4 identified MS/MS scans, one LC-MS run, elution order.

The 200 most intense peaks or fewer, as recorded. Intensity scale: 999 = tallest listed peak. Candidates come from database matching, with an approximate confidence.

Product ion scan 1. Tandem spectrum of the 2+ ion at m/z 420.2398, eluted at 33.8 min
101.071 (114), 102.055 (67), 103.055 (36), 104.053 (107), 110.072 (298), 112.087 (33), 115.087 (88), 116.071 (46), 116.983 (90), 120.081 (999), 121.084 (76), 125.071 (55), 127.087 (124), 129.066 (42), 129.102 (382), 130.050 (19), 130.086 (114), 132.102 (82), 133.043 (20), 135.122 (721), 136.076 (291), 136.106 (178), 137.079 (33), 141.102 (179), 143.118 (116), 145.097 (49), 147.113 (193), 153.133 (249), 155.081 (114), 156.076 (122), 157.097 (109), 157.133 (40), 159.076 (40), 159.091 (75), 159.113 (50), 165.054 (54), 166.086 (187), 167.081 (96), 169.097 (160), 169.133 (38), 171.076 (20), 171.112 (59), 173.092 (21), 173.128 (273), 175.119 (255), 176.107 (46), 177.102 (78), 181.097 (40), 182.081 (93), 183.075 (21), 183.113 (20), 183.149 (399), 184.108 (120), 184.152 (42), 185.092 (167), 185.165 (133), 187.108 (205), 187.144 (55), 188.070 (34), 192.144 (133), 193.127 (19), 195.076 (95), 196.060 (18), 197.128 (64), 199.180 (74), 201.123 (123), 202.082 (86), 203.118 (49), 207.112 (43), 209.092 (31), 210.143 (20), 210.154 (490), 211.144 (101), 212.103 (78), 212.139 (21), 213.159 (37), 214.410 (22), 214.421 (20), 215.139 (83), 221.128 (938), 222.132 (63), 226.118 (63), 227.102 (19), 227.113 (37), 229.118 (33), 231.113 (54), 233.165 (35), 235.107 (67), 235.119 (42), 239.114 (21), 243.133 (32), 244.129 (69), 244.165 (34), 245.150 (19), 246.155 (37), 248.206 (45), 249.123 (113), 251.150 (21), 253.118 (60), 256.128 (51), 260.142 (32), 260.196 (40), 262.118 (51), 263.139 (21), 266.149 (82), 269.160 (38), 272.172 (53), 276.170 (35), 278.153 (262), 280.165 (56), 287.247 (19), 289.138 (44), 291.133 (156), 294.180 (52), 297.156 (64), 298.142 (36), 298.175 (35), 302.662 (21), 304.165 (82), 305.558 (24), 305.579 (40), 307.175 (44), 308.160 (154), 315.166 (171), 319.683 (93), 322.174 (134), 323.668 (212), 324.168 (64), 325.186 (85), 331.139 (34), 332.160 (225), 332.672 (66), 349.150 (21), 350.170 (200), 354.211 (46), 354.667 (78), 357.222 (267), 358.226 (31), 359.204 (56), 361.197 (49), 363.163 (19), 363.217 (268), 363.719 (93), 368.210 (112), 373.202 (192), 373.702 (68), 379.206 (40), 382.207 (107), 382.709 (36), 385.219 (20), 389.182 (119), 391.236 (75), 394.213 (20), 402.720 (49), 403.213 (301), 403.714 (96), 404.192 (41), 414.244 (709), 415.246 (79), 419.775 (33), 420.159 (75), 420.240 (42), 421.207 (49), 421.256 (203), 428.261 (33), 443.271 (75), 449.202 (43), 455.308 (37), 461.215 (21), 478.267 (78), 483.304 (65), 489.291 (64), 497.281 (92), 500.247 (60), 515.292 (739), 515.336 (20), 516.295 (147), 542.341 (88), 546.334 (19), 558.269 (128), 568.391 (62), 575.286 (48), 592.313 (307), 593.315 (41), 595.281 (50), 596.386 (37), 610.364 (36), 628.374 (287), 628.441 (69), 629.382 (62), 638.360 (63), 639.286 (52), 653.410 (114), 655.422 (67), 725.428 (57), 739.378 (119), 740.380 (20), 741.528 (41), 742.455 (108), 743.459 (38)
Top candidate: NPITGFGK(+6.02)
Chance of being right: 99%
Competing matches: -
Modified residues: a heavy SILAC label on K8
Elemental formula: C32[13C]6H60N10O11
Explained intensity: 31%
Bonds covered: 7 of 7
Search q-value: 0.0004
Precursor neutral mass: 838.465 Da
Order taken from the database: none
Annotation: y1 at 153.13, y2 at 210.15, y3 at 357.22, y4 at 414.24, y5 at 515.29, y6 at 628.37, y7 at 725.43, y7++ at 363.22, b2 at 212.10, b3 at 325.19, y1-H2O at 135.12, y1-NH3 at 136.11, y2-H2O at 192.14, y2-NH3 at 193.13, y5-H2O at 497.28, y6-H2O at 610.36, y7-H2O++ at 354.21, b2-NH3 at 195.08, b3-H2O at 307.18, b3-NH3 at 308.16, a2 at 184.11, precursor++ at 420.24, int(GFG) at 262.12, int(TGFG) at 363.16, imm F at 120.08, imm F isotope at 121.08, y3 isotope at 358.23, y7++ isotope at 363.72, y4 isotope at 415.25, y5 isotope at 516.30, y6 isotope at 629.38

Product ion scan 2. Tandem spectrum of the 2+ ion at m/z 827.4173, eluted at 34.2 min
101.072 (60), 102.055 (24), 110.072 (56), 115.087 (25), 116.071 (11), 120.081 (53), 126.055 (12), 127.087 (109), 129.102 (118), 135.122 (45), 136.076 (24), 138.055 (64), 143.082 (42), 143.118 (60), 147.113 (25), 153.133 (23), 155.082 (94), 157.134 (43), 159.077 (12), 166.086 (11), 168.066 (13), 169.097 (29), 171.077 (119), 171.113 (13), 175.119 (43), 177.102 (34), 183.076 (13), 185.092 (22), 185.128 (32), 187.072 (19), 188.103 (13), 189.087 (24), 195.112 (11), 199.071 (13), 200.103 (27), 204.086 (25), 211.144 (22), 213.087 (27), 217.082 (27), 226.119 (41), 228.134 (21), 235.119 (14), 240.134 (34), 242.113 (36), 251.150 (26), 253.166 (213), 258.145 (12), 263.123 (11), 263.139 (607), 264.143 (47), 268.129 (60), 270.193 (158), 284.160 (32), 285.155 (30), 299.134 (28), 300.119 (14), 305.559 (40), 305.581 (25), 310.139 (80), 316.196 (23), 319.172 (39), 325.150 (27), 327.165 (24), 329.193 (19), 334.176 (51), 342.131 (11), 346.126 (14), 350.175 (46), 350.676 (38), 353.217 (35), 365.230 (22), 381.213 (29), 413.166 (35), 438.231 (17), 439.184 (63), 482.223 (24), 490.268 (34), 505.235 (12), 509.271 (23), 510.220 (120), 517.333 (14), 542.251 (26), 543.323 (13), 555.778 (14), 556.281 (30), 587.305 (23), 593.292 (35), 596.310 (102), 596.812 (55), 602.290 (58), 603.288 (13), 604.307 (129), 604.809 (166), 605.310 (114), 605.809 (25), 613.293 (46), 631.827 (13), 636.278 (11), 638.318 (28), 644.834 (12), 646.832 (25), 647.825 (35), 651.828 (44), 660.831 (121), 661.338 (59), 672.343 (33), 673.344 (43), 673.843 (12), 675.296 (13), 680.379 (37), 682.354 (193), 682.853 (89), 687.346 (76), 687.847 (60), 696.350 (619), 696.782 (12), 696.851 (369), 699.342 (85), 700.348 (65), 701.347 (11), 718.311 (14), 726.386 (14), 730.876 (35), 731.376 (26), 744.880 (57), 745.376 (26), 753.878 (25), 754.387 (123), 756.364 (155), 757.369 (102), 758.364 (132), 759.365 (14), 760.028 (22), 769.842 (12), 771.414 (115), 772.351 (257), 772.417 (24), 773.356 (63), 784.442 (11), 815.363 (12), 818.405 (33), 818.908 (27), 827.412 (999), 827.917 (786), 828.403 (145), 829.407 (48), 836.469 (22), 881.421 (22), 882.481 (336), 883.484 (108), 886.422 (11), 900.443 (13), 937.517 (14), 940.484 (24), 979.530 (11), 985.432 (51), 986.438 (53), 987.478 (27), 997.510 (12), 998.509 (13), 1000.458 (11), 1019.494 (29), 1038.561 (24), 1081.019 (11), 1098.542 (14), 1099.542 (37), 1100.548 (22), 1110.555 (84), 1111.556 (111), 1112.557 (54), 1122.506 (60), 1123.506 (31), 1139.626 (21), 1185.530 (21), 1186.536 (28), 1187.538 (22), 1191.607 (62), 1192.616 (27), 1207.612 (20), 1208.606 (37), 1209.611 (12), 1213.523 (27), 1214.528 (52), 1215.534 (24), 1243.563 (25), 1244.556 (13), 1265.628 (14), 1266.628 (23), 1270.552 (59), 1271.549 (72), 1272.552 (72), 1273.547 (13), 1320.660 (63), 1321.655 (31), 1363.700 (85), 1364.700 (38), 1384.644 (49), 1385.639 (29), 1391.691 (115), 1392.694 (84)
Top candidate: LRPGSGGEKPPDEAPF
Chance of being right: 99%
Competing matches: -
Modified residues: none
Elemental formula: C73H112N20O24
Explained intensity: 58%
Bonds covered: 8 of 15
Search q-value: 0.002
Precursor neutral mass: 1652.820 Da
Order taken from the database: L1-R2, P3-E8, P11-D12
Annotation: y1 at 166.09, y2 at 263.14, y3 at 334.18, y6 at 675.30, y7 at 772.35, y8 at 900.44, y14 at 1384.64, b2 at 270.19, b8 at 754.39, b9 at 882.48, b10 at 979.53, b10++ at 490.27, b12 at 1191.61, b12++ at 596.31, b13 at 1320.66, b13++ at 660.83, b14 at 1391.69, b14++ at 696.35, b15++ at 744.88, y13-NH3 at 1270.55, b2-NH3 at 253.17, b12-H2O++ at 587.31, b13-H2O++ at 651.83, b14-H2O++ at 687.35, a8 at 726.39, a14 at 1363.70, precursor-H2O++ at 818.41, precursor++ at 827.41, int(PG-CO) at 127.09, int(PG) at 155.08, int(GE-CO) at 159.08, int(AP) at 169.10, int(PD-CO) at 185.09, int(GE) at 187.07, int(PP) at 195.11, int(PD) at 213.09, int(EK-H2O) at 240.13, int(PGS) at 242.11, int(EK) at 258.15, int(PGSG) at 299.13, int(PPD) at 310.14, int(PDE) at 342.13, int(PDEA) at 413.17, int(PPDE) at 439.18, int(PPDEA) at 510.22, imm E at 102.06, imm F at 120.08, y2 isotope at 264.14, b12++ isotope at 596.81, b13++ isotope at 661.34, b14-H2O++ isotope at 687.85, b14++ isotope at 696.85, b15++ isotope at 745.38, y7 isotope at 773.36, precursor-H2O++ isotope at 818.91, precursor++ isotope at 827.92, b9 isotope at 883.48, b12 isotope at 1192.62, y13-NH3 isotope at 1271.55, y13-NH3 2nd isotope at 1272.55, y13-NH3 3rd isotope at 1273.55, b13 isotope at 1321.66, a14 isotope at 1364.70, y14 isotope at 1385.64, b14 isotope at 1392.69

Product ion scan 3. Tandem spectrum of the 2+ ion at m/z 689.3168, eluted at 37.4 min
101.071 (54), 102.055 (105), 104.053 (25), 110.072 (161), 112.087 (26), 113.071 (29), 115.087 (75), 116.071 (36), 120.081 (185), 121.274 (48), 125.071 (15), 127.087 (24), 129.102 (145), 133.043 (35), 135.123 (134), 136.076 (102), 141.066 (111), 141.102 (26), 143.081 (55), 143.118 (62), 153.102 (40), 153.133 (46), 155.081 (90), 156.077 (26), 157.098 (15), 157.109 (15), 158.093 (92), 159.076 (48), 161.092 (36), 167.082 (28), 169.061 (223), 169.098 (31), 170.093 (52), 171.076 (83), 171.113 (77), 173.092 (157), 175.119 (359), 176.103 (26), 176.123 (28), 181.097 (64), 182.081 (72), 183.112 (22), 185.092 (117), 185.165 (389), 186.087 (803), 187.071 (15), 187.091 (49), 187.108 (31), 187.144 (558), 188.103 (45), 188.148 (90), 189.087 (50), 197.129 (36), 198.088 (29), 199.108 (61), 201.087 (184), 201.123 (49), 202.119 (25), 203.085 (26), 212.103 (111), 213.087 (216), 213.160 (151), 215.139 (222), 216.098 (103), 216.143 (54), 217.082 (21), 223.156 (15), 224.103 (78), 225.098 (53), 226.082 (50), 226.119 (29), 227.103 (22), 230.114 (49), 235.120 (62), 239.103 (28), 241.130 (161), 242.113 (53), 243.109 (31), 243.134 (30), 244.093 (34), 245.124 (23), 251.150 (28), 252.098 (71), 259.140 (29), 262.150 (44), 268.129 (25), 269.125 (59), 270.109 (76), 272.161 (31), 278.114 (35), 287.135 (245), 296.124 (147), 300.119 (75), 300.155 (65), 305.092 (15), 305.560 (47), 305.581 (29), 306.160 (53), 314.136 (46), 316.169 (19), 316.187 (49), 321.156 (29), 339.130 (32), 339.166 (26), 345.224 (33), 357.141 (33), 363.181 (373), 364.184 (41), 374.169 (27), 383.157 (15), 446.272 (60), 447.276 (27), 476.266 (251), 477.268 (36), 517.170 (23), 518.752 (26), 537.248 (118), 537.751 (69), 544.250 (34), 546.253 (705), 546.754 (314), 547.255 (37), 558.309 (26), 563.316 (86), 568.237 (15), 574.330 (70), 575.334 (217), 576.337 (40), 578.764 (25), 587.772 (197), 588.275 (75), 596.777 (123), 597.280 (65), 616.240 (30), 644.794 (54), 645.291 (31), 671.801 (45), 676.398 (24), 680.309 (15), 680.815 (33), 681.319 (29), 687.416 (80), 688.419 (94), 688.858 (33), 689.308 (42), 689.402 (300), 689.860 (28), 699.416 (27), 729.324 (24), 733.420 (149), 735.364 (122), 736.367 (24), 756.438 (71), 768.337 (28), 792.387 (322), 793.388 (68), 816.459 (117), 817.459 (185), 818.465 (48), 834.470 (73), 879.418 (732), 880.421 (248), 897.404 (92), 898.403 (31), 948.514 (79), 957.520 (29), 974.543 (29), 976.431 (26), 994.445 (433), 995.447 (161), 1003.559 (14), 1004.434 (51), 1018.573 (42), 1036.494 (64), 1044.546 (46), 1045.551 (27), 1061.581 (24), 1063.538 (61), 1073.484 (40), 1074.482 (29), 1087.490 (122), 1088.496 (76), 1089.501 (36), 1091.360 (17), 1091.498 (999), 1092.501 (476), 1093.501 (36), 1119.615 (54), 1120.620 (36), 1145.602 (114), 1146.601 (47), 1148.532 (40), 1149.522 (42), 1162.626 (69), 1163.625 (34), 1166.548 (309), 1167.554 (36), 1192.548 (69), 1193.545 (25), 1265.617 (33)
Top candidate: ANTPDSGC(+57.02)VLGMR
Chance of being right: 99%
Competing matches: -
Modified residues: carbamidomethylation on C8
Elemental formula: C54H92N18O20S2
Explained intensity: 56%
Bonds covered: 11 of 12
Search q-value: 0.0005
Precursor neutral mass: 1376.619 Da
Order taken from the database: A1-N2
Annotation: y1 at 175.12, y2 at 306.16, y3 at 363.18, y4 at 476.27, y5 at 575.33, y6 at 735.36, y7 at 792.39, y8 at 879.42, y9 at 994.45, y10 at 1091.50, y10++ at 546.25, y11 at 1192.55, y11++ at 596.78, b2 at 186.09, b3 at 287.14, y1-H2O at 157.11, y5-NH3 at 558.31, y9-H2O at 976.43, y10-H2O at 1073.48, y10-H2O++ at 537.25, y11-H2O++ at 587.77, y12-H2O++ at 644.79, b2-NH3 at 169.06, b3-H2O at 269.13, b3-NH3 at 270.11, b6-H2O at 568.24, a2 at 158.09, a3 at 259.14, precursor-H2O++ at 680.31, int(LG-CO) at 143.12, int(LG) at 171.11, int(TP-H2O) at 181.10, int(PD-CO) at 185.09, int(VL-CO) at 185.17, int(NT-CO) at 188.10, int(NT-H2O) at 198.09, int(TP) at 199.11, int(PD) at 213.09, int(VL) at 213.16, int(NT) at 216.10, int(TPD-H2O) at 296.12, int(PDS) at 300.12, int(SGC(+57.02)) at 305.09, int(TPD) at 314.14, int(PDSG) at 357.14, int(PDSGC(+57.02)) at 517.17, int(PDSGC(+57.02)V) at 616.24, imm M at 104.05, imm R-NH3 at 112.09, imm C(cam) at 133.04, y1 isotope at 176.12, b2 isotope at 187.09, y3 isotope at 364.18, y4 isotope at 477.27, y10-H2O++ isotope at 537.75, y10++ isotope at 546.75, y10++ 2nd isotope at 547.26, y5 isotope at 576.34, y11-H2O++ isotope at 588.28, y11++ isotope at 597.28, y12-H2O++ isotope at 645.29, y6 isotope at 736.37, y7 isotope at 793.39, y8 isotope at 880.42, y9 isotope at 995.45, y10-H2O isotope at 1074.48, y10 isotope at 1092.50, y10 2nd isotope at 1093.50, y11 isotope at 1193.55

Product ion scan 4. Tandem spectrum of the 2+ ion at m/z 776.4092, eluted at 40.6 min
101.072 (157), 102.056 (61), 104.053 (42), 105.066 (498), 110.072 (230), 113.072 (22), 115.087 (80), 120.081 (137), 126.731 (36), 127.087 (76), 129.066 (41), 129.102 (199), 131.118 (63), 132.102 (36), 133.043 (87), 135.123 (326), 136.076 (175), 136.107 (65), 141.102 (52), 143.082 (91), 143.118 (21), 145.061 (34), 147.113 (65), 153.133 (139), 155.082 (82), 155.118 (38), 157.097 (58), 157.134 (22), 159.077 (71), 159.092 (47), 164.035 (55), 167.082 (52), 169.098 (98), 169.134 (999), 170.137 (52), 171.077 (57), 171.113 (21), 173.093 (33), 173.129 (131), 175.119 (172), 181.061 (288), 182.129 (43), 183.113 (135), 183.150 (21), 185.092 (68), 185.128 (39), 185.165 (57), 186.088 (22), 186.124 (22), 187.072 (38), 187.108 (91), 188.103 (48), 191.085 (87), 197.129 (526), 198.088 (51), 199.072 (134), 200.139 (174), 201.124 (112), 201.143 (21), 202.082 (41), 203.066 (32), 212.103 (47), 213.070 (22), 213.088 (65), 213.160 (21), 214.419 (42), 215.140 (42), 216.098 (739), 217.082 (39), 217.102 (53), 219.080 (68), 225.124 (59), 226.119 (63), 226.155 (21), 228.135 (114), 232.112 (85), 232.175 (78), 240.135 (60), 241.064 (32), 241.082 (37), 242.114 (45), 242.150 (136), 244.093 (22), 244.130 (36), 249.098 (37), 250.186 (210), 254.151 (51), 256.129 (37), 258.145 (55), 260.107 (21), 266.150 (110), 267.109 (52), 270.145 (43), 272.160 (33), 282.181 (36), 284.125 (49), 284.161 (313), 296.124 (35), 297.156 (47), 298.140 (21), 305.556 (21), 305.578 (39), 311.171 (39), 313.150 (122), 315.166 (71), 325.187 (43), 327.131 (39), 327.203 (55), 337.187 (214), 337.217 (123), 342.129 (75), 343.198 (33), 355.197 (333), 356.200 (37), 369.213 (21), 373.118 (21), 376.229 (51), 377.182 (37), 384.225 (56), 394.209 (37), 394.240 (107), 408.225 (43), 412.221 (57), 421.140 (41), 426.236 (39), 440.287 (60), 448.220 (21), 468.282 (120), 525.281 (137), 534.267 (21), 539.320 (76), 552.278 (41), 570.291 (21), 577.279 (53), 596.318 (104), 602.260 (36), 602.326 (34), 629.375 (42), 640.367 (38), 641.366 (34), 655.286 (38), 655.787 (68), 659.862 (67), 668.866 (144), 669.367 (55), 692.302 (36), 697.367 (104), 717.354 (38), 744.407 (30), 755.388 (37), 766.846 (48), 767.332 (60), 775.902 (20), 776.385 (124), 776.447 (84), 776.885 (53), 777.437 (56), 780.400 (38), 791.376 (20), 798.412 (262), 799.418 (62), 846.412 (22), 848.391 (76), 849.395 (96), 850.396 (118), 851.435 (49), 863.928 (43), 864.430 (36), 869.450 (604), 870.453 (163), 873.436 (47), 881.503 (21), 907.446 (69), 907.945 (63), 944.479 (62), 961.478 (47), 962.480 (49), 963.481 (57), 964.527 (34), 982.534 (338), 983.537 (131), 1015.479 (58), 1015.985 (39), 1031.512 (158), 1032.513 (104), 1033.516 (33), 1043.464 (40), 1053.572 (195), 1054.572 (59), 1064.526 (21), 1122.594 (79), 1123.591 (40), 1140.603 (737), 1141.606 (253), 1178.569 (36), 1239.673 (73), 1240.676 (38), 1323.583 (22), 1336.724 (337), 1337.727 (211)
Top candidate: SQPVSAIATTAMGSPK(+6.02)
Chance of being right: 99%
Competing matches: -
Modified residues: a heavy SILAC label on K16
Elemental formula: C59[13C]6H112N18O23S
Explained intensity: 45%
Bonds covered: 14 of 15
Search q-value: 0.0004
Precursor neutral mass: 1550.804 Da
Order taken from the database: S1-Q2
Annotation: y1 at 153.13, y2 at 250.19, y3 at 337.22, y4 at 394.24, y5 at 525.28, y6 at 596.32, y7 at 697.37, y8 at 798.41, y9 at 869.45, y10 at 982.53, y11 at 1053.57, y12 at 1140.60, y13 at 1239.67, y14 at 1336.72, y14++ at 668.87, b2 at 216.10, b3 at 313.15, b4 at 412.22, b6 at 570.29, y1-H2O at 135.12, y1-NH3 at 136.11, y2-H2O at 232.18, y4-H2O at 376.23, y8-H2O at 780.40, y9-H2O at 851.44, y10-H2O at 964.53, y12-H2O at 1122.59, y14-H2O++ at 659.86, b2-H2O at 198.09, b2-NH3 at 199.07, b3-NH3 at 296.12, b4-H2O at 394.21, b6-H2O at 552.28, a2 at 188.10, a4 at 384.23, int(VSA-H2O) at 240.14, int(GSP) at 242.11, int(SAI-H2O) at 254.15, int(VSA) at 258.15, int(AMG) at 260.11, int(PVS-H2O) at 266.15, int(SAI) at 272.16, int(PVS) at 284.16, int(QPV) at 325.19, int(SAIA) at 343.20, int(PVSA) at 355.20, int(PVSAI) at 468.28, int(PVSAIA) at 539.32, imm Q at 101.07, imm M at 104.05, b2 isotope at 217.10, int(PVSA) isotope at 356.20, y14++ isotope at 669.37, y8 isotope at 799.42, y9 isotope at 870.45, y10 isotope at 983.54, y11 isotope at 1054.57, y12-H2O isotope at 1123.59, y12 isotope at 1141.61, y13 isotope at 1240.68, y14 isotope at 1337.73

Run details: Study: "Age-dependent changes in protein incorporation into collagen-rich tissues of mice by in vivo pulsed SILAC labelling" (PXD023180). The sample was obtained from Mus musculus. Male mice were fed a heavy-lysine SILAC diet for 3-week pulses at different ages (weaning to 7 weeks, with or without a 3-week light chase; 12–15 weeks; 42–45 weeks). The study measured new protein incorporation into cartilage, bone, skin and plasma to follow proteome turnover during skeletal growth and ageing. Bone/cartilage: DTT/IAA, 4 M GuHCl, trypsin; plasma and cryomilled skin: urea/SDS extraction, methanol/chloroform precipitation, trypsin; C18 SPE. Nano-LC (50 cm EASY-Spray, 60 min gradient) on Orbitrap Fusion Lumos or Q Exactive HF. Sample conditions: treatment: pulsed SILAC heavy lysine diet. The proteins underwent trypsin digestion. Precursor fragmentation: HCD.